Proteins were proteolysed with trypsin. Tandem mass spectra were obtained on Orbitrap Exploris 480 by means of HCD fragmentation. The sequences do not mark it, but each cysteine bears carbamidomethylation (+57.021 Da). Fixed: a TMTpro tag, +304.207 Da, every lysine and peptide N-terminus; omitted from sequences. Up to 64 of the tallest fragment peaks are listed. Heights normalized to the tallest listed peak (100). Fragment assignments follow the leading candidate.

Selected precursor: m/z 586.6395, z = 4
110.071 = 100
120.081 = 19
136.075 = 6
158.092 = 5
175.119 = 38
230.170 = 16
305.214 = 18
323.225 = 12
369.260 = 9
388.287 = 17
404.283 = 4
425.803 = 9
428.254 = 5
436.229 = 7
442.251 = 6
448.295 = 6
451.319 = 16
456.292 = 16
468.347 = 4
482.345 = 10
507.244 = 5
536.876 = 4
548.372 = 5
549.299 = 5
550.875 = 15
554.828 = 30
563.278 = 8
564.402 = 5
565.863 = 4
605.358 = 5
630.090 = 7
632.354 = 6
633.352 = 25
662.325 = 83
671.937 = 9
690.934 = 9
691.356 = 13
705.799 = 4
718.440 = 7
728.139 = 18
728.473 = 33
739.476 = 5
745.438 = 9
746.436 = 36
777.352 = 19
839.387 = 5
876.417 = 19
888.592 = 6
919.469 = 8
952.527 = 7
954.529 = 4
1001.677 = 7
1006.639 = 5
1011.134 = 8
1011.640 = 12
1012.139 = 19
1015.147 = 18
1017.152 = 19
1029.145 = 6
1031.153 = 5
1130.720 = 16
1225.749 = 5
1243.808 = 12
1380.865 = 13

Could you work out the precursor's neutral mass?
2342.529 Da [(m/z − 1.00728) × 4].

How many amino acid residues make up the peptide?
12 residues.

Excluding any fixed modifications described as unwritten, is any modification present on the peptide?
The answer is no.

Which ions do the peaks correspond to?
y1 +R at 175.119 | y4 +PAI at 456.292 | y5 +K at 888.592 | y6 +I at 1001.677 | y7 +E at 1130.720 | y7^2 at 565.863 | y8 +L at 1243.808 | y9 +H at 1380.865 | y9^2 at 690.934 | b1^2 +K at 369.260 | b2^2 +L at 425.803 | b3^2 +I at 482.345 | b4^2 +H at 550.875 | b6^2 +LE at 671.937 | b6^3 at 448.295 | b7^2 +I at 728.473 | b8^3 +K at 630.090 | y1-NH3 at 158.092 | imm H at 110.071 | whole tag at 305.214

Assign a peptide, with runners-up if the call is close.
* KLIHLEIKPAIR, 0.99